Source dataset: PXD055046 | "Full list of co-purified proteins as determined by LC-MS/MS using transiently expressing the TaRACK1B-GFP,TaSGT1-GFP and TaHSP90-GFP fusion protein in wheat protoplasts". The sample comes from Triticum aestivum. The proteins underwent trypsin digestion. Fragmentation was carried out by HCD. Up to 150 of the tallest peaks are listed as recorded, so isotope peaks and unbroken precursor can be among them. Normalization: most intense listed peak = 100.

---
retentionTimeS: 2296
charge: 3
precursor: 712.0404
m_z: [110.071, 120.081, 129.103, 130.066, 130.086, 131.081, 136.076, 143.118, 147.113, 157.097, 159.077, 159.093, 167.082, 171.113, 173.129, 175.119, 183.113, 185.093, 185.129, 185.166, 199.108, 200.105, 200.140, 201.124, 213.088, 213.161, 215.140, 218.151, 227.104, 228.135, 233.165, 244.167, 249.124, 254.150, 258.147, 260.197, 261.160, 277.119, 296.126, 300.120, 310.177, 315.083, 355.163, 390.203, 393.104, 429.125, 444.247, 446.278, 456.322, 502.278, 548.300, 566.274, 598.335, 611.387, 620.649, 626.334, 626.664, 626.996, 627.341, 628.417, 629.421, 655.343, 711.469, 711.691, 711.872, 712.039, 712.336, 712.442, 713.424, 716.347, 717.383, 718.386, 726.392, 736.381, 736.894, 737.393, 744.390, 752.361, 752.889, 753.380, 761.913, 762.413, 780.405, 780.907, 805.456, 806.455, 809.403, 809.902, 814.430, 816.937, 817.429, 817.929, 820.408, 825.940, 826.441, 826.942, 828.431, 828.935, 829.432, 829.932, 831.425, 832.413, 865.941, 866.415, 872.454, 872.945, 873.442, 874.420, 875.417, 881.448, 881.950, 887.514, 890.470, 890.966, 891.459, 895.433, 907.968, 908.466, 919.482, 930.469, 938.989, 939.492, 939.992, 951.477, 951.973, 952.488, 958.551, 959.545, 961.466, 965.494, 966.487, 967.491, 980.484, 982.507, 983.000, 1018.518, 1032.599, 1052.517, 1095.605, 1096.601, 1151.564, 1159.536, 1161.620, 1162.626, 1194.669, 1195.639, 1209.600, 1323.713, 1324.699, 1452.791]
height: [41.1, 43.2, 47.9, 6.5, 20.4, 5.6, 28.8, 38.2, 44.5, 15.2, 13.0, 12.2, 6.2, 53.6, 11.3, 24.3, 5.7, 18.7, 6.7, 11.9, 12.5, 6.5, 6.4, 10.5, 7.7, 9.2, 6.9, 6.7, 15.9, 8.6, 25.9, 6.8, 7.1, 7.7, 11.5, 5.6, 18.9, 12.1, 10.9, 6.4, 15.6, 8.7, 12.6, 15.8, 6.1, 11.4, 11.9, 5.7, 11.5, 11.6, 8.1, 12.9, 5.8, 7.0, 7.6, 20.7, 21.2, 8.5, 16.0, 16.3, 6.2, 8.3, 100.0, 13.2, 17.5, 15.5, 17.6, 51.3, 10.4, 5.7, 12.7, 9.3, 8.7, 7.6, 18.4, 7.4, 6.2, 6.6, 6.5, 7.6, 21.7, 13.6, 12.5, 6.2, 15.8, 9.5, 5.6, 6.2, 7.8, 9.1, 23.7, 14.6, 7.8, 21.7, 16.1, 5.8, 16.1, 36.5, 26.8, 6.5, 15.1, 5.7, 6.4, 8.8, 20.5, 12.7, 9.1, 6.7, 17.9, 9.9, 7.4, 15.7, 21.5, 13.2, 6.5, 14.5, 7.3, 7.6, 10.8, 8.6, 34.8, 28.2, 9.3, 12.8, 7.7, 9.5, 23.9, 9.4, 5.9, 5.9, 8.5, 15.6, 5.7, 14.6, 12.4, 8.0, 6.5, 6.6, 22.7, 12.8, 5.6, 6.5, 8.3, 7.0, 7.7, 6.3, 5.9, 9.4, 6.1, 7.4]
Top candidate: VASPEQAQEVHAAVRDWLK (prob. 99%)
Chemical formula: C94H148N28O29
Error: +1.2 ppm
Cleavages seen: 14 of 18
Precursor neutral mass: 2133.099 Da
Identified fragments: 171.113 -> b2 | 129.103 -> y1-H2O | 147.113 -> y1 | 110.071 -> immonium H | 143.118 -> a2 | 938.989 -> y16++ | 939.492 -> y16++ M+1 | 958.551 -> y8 | 817.429 -> y14-NH3++ | 1095.605 -> y9 | 761.913 -> y13++ | 825.940 -> y14++ | 890.470 -> y15++ | 130.086 -> y1-NH3 | 826.441 -> y14++ M+1 | 887.514 -> y7 | 712.039 -> precursor+++ | 982.507 -> y17++ | 817.929 -> y14-NH3++ M+1 | 762.413 -> y13++ M+1 | 890.966 -> y15++ M+1 | 1096.601 -> y9 M+1 | 717.383 -> y12-H2O++ | 355.163 -> int PEQ | 983.000 -> y17++ M+1 | 159.093 -> immonium W | 258.147 -> b3 | 881.448 -> y15-H2O++ | 1323.713 -> y11 | 939.992 -> y16++ M+2 | 816.937 -> y14-H2O++ | 726.392 -> y12++ | 930.469 -> y16-NH3++ | 655.343 -> y17+++ | 548.300 -> y9++ | 1194.669 -> y10 | 881.950 -> y15-H2O++ M+1 | 1159.536 -> b11-NH3 | 826.942 -> y14++ M+2 | 446.278 -> y3 | 260.197 -> y2